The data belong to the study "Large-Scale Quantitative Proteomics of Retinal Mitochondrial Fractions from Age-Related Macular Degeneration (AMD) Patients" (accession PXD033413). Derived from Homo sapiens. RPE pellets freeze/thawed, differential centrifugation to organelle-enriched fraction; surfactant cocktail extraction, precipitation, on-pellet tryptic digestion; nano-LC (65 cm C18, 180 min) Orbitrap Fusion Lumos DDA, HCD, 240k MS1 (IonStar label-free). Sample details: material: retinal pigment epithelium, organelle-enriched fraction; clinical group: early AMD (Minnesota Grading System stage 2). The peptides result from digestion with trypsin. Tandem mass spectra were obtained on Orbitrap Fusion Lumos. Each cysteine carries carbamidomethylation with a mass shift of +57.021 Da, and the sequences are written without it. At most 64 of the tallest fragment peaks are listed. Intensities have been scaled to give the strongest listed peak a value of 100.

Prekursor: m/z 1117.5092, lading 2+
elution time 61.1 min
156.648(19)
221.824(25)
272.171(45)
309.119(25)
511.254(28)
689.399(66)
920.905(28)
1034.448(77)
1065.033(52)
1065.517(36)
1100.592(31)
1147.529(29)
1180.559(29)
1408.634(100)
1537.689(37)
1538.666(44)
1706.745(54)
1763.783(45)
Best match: ELTQGPAESSSLSGCGSWQPR (90%)
Modified residues: only the fixed ones | Molecular formula: C92H144N28O35S | Matched intensity: 41% | Bonds covered: 5 of 20 | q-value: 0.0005 | Source protein: Folliculin (FLCN, Q8NFG4) | Location: 321-341 | Precursor neutral mass: 2233.004 Da | Stretches of unproven order: E1-A7, S13-Q19, P20-R21
Labelled peaks: y2 = 272.17 | b5-H2O = 511.25 | y9 = 1034.45 | y10 = 1147.53 | y13 = 1408.63 | y14 = 1537.69